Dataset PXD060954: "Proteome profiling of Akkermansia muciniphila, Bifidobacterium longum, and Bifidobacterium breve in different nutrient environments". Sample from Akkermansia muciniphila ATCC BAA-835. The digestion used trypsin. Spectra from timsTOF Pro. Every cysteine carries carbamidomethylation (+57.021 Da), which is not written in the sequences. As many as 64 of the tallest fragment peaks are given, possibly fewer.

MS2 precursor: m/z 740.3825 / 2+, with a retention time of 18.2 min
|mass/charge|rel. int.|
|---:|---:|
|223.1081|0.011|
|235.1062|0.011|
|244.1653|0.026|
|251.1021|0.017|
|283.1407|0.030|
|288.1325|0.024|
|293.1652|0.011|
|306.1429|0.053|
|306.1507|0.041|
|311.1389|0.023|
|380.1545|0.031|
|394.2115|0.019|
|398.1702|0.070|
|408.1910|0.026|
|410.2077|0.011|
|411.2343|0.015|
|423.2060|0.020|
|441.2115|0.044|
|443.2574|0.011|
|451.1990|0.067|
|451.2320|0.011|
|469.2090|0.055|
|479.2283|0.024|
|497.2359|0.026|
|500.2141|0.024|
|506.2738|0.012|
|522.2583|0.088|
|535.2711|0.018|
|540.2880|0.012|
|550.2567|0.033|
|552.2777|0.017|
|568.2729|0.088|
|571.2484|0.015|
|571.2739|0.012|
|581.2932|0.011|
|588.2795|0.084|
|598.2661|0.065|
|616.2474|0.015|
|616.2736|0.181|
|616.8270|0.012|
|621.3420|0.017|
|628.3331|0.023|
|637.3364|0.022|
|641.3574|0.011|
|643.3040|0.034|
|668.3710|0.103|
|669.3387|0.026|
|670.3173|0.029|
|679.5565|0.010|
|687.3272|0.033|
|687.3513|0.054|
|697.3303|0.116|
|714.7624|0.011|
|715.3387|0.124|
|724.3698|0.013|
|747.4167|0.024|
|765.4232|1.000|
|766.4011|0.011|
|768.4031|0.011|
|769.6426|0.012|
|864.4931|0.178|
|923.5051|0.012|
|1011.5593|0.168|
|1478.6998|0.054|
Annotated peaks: internal SY-CO 223.1081 | internal FS 235.1062 | y2 244.1653 | internal SY 251.1021 | internal YF-CO 283.1407 | b3-H2O 288.1325 | b3 306.1429 | internal YF 311.1389 | internal FSY 398.1702 | internal YFV 410.2077 | a4 441.2115 | y4 443.2574 | b4-H2O 451.1990 | b4 469.2090 | internal SYFV 497.2359 | a5 588.2795 | b5-H2O 598.2661 | b5 616.2736 | y6 668.3710 | a6 687.3513 | b6-H2O 697.3303 | b6 715.3387 | y7 765.4232 | y8 864.4931 | y9 1011.5593
First choice: AFSYFVPPQAQPK 0.99
Modifications: none
Monoisotopic mass: 1478.7558 Da
Matched intensity: 74%
Cleavages seen: 7 of 12
Organism: Akkermansia muciniphila
Precursor neutral mass: 1478.750 Da
Order taken from the database: A1-S3, P8-Q9, A10-Q11, P12-K13